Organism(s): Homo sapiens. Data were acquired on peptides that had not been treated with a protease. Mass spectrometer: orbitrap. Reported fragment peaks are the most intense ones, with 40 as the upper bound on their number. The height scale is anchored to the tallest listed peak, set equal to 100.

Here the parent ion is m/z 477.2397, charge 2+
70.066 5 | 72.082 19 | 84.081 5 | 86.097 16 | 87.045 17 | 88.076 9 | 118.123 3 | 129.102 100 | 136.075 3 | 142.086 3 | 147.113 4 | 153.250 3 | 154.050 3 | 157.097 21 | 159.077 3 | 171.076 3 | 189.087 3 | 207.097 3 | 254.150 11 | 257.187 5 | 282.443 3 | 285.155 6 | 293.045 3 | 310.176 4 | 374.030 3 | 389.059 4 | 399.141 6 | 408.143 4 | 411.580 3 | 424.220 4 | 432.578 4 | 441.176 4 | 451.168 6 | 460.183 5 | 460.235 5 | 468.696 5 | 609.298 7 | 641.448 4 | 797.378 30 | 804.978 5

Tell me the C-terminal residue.
The residue is lysine (K).

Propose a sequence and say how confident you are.
* GVSTNANYK - firm, 99%

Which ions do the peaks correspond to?
72.082: immonium V; 84.081: immonium K-17; 129.102: a(2); 136.075: immonium Y; 147.113: y(1); 157.097: b(2); 171.076: internal ST-18; 189.087: internal ST; 310.176: y(2); 424.220: y(3); 609.298: y(5); 797.378: y(7)

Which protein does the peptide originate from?
Ubiquitin-like domain-containing CTD phosphatase 1 (UBLCP1, Q8WVY7), residues 198 to 206.

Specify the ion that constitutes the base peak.
The ion a(2) gives the peak at m/z 129.102; it corresponds to the first 2 residues (GV), charge 1+, minus CO.

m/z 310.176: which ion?
Peak at m/z 310.176, assigned y(2): the last 2 residues (YK), charge 1+.